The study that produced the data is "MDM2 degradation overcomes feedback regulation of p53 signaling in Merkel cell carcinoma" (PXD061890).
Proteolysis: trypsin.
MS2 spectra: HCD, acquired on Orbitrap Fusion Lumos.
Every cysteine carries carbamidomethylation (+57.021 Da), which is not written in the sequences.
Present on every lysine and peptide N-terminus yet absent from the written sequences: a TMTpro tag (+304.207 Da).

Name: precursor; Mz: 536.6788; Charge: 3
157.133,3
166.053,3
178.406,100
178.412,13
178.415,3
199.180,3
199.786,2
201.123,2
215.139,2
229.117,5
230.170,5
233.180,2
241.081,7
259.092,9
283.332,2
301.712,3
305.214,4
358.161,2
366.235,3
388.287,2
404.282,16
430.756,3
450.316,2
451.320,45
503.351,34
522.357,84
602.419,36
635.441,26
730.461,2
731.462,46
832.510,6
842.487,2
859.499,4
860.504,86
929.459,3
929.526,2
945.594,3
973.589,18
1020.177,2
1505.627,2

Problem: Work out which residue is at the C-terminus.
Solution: The residue is lysine (K).

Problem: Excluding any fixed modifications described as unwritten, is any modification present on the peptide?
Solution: Modifications to report: none.

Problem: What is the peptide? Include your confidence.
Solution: VVVEELLAK
Confidence: 99%

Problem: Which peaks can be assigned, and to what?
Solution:
  860.504 b5
  522.357 y2
  731.462 b4
  451.320 y1
  602.419 b3
  503.351 b2
  635.441 y3
  973.589 b6
  404.282 b1
  259.092 internal EE
  241.081 internal EE-18
  832.510 a5
  229.117 internal VE
  305.214 intact tag
  945.594 a6
  358.161 internal VEE
  201.123 internal VE-28
  842.487 b5-18